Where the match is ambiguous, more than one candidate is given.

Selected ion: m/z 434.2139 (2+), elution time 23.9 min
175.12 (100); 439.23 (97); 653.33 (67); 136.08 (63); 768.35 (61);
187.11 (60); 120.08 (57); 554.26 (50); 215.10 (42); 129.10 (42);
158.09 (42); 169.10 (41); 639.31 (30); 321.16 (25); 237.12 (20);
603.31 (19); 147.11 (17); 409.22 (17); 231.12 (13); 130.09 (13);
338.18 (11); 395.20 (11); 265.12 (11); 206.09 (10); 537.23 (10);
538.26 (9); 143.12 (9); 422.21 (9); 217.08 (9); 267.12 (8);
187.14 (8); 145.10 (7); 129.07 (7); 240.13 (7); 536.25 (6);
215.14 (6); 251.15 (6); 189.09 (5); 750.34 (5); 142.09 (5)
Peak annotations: Imm-Y = 136.08 | y1-NH3 = 158.09 | y1 = 175.12 | a2 = 187.11 | internal-DT-CO = 189.09 | b2 = 215.10 | internal-DT = 217.08 | internal-TY-CO = 237.12 | internal-TY = 265.12 | y2-NH3 = 321.16 | y2 = 338.18 | y3-NH3 = 422.21 | y3 = 439.23 | y4-H2O = 536.25 | y4-NH3 = 537.23 | y4 = 554.26 | y5 = 653.33 | y6-H2O = 750.34 | y6 = 768.35
Shortlist:
1. VDVDTYR: secure, 99%
Mods: none
Formula: C37H58N10O14
Calculated mass: 866.4134 Da
Matched intensity: 67%
Bonds covered: 6 of 6
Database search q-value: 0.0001
Source protein: Probable 4-deoxy-4-formamido-L-arabinose-phosphoundecaprenol deformylase ArnD (arnD, B4ETL8)

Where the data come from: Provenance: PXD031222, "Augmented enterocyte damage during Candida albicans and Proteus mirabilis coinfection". The study covers Candida albicans and Proteus mirabilis HI4320. Recorded for this sample: strain: HI4320; medium: KBM cell culture medium; treatment: none (unconditioned medium); time: 5 h. The digestion used trypsin. Data acquired on Q Exactive HF.